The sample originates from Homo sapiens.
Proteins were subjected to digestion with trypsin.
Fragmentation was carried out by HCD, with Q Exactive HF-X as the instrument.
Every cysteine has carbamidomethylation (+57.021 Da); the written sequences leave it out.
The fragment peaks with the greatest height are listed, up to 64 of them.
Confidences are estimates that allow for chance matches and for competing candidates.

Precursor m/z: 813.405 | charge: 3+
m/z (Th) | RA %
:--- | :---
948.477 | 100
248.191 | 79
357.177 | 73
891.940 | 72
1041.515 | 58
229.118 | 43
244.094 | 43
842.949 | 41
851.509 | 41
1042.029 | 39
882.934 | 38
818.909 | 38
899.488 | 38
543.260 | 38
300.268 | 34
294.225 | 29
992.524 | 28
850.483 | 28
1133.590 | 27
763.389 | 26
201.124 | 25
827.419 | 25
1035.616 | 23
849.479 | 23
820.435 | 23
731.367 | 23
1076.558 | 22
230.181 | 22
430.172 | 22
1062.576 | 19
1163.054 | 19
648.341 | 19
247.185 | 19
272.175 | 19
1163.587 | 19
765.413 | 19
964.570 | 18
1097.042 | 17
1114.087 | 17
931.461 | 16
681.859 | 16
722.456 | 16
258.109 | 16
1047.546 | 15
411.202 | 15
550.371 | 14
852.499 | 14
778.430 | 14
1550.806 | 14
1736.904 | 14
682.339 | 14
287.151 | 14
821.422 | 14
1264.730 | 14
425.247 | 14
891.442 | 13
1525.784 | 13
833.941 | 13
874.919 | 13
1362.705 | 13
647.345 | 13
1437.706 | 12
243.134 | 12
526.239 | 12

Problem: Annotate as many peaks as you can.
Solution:
| m/z | ion |
|---|---|
| 248.191 | y2 +PK[Label:2H(4)] |
| 648.341 | y5 +GR[Label:13C(6)]T[Phospho] |
| 820.435 | y7 +TA |
| 1062.576 | y9 +IE |
| 1133.590 | y10 +A |
| 1362.705 | y12 +TQ |
| 681.859 | y12 2+ |
| 1525.784 | y13 +Y |
| 763.389 | y13 2+ |
| 827.419 | y14 2+ +Q |
| 891.940 | y15 2+ +E |
| 948.477 | y16 2+ +L |
| 1041.515 | y17 2+ +W |
| 1163.054 | y19 2+ +DQ |
| 229.118 | b2 +ID |
| 357.177 | b3 +Q |
| 543.260 | b4 +W |
| 230.181 | y2-H2O |
| 411.202 | y3-H2O |
| 550.371 | y5-H3PO4 |
| 722.456 | y7-H3PO4 |
| 851.509 | y8-H3PO4 |
| 931.461 | y8-H2O |
| 964.570 | y9-H3PO4 |
| 1035.616 | y10-H3PO4 |
| 1264.730 | y12-H3PO4 |
| 778.430 | y14-H3PO4 2+ |
| 818.909 | y14-NH3 2+ |
| 842.949 | y15-H3PO4 2+ |
| 882.934 | y15-H2O 2+ |
| 899.488 | y16-H3PO4 2+ |
| 992.524 | y17-H3PO4 2+ |
| 1097.042 | y18-NH3 2+ |
| 1114.087 | y19-H3PO4 2+ |
| 526.239 | b4-NH3 |
| 201.124 | a2 |
| 243.134 | internal LE |
| 244.094 | internal DQ |
| 258.109 | internal EQ |
| 430.172 | internal DQW |

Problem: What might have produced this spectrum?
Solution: IDQWLEQYTQAIETAGR[Label:13C(6)]T[Phospho]PK[Label:2H(4)]
Confidence in the match: confident, 99%

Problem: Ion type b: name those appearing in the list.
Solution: b2, b3 and b4.

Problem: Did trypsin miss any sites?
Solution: It has none.